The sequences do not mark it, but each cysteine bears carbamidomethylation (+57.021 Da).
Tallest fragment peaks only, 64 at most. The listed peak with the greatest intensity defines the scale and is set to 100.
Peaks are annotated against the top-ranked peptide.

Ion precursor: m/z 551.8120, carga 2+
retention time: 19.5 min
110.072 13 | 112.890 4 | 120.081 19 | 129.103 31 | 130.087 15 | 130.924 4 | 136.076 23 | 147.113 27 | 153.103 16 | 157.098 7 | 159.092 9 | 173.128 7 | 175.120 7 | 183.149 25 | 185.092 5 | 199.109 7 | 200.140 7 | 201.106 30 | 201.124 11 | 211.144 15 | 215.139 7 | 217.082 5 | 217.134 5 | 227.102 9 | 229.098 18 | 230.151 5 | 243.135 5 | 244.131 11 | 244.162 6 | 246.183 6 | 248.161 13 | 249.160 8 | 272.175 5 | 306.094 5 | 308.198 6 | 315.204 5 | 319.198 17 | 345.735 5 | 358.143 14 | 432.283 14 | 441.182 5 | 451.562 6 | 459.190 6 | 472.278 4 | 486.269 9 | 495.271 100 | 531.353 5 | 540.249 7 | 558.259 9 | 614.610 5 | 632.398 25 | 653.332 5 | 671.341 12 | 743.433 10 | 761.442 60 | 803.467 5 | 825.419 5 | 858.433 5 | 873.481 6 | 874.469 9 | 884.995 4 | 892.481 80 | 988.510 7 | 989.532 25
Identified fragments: y1 +K at 147.113; y2 +T at 248.161; y3 +A at 319.198; y4 +I at 432.283; y5 +V at 531.353; y6 +T at 632.398; y7 +E at 761.442; y8 +M at 892.481; y9 +P at 989.532; y9^2+ at 495.271; b2 +LP at 211.144; b6 at 671.341; y1-H2O at 129.103; y1-NH3 at 130.087; y2-H2O at 230.151; y7-H2O at 743.433; y8-H2O at 874.469; y9-H2O^2+ at 486.269; b6-H2O at 653.332; a2 at 183.149; internal-TV-CO at 173.128; internal-TV at 201.124; internal-PME at 358.143; internal-PMET at 459.190; internal-PMETV at 558.259
Possible sequences:
1) LPMETVIATK (confidence 0.99)
PTMs: none; Mass error: -0.8 ppm; Share of listed intensity explained: 63%; Source protein: Leucine--tRNA ligase, cytoplasmic (CDC60, P26637); Location: 395-404; Organism: Saccharomyces cerevisiae; Neutral mass: 1101.609 Da; Termini: one end was not made by the enzyme; Residues whose order the peaks leave open: none

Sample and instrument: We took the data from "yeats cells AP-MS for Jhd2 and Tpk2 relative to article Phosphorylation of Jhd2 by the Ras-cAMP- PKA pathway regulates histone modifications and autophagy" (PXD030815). Taxonomy: Saccharomyces cerevisiae. The sample: material: affinity-purified protein complexes from cell lysate; medium: YPD rich medium; time: grown to OD600 1.0; extract: anti-FLAG or IgG bead affinity purification, on-bead trypsin digest. Digestion was done with trypsin. Measured on Q Exactive HF (HCD).